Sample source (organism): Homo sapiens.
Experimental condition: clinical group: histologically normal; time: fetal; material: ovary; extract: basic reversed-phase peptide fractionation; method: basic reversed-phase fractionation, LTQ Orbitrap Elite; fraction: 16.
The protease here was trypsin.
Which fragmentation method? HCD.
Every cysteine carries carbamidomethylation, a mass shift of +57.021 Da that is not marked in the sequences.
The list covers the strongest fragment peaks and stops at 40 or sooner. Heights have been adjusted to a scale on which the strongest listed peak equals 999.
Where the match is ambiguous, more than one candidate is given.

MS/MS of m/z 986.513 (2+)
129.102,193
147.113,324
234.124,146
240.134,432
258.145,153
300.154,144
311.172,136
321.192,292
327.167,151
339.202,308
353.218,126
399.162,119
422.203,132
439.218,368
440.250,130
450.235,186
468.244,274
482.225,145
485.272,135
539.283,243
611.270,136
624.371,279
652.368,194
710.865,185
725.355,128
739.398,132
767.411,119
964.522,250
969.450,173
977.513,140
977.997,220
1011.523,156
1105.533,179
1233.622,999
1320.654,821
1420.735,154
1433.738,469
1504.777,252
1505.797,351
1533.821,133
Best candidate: [Gln->pyro-Glu]-QKVEALSPGDRQQIYEK [near certain]
Calculated monoisotopic mass: 1971.0062 Da; Bonds covered: 10 of 16; Protein: Presequence protease, mitochondrial (PITRM1, Q5JRX3); Precursor neutral mass: 1971.011 Da
Fragment annotation: [(147.113, "y1"), (439.218, "y3"), (964.522, "y7"), (1233.622, "y10"), (1320.654, "y11"), (1433.738, "y12"), (1504.777, "y13"), (240.134, "b2"), (339.202, "b3"), (468.244, "b4"), (539.283, "b5"), (652.368, "b6"), (739.398, "b7"), (710.865, "b13^2+"), (767.411, "b14^2+"), (129.102, "y1-H2O"), (258.145, "y2-H2O"), (321.192, "b3-H2O"), (450.235, "b4-H2O"), (440.250, "a4"), (624.371, "a6"), (977.513, "parent-H2O^2+"), (977.997, "parent-NH3^2+"), (300.154, "internal VEA")]